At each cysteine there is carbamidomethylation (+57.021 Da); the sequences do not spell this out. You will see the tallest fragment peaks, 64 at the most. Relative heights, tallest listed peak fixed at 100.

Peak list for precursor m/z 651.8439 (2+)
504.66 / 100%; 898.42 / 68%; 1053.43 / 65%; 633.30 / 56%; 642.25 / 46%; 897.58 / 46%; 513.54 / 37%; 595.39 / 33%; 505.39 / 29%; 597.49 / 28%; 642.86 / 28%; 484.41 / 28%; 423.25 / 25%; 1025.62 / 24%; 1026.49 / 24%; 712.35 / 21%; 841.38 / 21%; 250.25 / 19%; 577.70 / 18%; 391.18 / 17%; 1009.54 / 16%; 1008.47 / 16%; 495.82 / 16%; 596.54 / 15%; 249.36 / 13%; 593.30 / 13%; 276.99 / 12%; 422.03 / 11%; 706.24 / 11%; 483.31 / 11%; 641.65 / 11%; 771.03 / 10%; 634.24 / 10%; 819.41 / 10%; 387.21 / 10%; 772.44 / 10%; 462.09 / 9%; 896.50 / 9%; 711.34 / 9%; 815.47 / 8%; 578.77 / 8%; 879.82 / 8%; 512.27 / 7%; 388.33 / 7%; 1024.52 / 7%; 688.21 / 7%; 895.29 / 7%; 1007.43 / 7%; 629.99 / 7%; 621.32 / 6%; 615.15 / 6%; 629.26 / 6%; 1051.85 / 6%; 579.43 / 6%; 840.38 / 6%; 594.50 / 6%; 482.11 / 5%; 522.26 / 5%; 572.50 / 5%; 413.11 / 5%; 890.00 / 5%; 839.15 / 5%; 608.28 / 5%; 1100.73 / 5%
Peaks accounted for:
250.25 → y2
712.35 → y6
841.38 → y7
898.42 → y8
1026.49 → y9
513.54 → y9++
595.39 → y10++
276.99 → b2
462.09 → b4
706.24 → b6
819.41 → b7
1053.43 → b9
1008.47 → y9-H2O
688.21 → b6-H2O
387.21 → y3 or b3-H2O
642.86 → precursor-H2O++
Candidate: IYQGEDLPHPK[Label:13C(6)] (near certain, 99%)
Modified residues: a heavy SILAC label on K11 | Elemental formula: C53[13C]6H89N15O18 | Monoisotopic mass: 1301.6711 Da | Share of listed intensity explained: 35% | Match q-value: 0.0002 | From protein: Atlastin-3 (Atl3, Q91YH5) | Residues: 331-341 | Species: Mus musculus | Measured neutral mass: 1301.673 Da | Residues the ladder does not order: P8-H9, P10-K11

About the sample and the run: Sample from Mus musculus. Sample conditions: strain: TtT/GF; material: cultured cells; silac mix: vehicle (light) and TGFβ (heavy); fraction: fraction 9. Peptides were produced with trypsin as the protease. For these measurements the instrument was LTQ Orbitrap. Fragment tolerance: 0.5 m/z.